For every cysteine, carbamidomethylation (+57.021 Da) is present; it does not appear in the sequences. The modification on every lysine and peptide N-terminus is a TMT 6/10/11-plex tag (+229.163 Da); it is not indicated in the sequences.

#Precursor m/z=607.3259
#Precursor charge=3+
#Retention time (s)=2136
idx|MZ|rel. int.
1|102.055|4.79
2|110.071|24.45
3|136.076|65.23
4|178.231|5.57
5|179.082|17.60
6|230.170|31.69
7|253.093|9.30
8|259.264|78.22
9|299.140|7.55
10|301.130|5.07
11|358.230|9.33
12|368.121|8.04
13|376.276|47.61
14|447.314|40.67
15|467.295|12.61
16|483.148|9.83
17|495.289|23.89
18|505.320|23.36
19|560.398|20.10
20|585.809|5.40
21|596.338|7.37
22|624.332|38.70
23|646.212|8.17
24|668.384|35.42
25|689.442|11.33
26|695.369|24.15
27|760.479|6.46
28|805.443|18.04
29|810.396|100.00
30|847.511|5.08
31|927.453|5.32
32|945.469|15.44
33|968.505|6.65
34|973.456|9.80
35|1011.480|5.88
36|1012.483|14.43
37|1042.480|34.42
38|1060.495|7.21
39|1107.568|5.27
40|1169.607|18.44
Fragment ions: immonium E = 102.055 | immonium H = 110.071 | immonium Y = 136.076 | whole tag = 230.170 | b1+ = 358.230 | y1+ = 376.276 | y2+ = 447.314 | a2+ = 467.295 | b2+ = 495.289 | y3+ = 560.398 | a3+ = 596.338 | b3+ = 624.332 | y4+ = 689.442 | b4+ = 695.369 | y5+ = 760.479 | b5+ = 810.396 | y6+ = 847.511 | a6+ = 945.469 | b6+ = 973.456 | b7-H2O+ = 1042.480 | b7+ = 1060.495
Rank 1: QHEADYSAELAK
ID confidence: 99%
Monoisotopic mass: 1818.9518 Da
Backbone bonds with an ion: 11 of 11
Protein: Endospore coat-associated protein YheC (yheC, O07544)
Organism: Bacillus subtilis
Observed mass: 1818.956 Da

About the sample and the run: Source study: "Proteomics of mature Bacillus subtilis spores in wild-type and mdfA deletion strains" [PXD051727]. The sample material stems from Bacillus subtilis PY79. Recorded for this sample: strain: PY79; material: mature spores; extract: high pH reversed-phase peptide fraction; fraction: 1. Digestion: trypsin. Spectra from Orbitrap Fusion.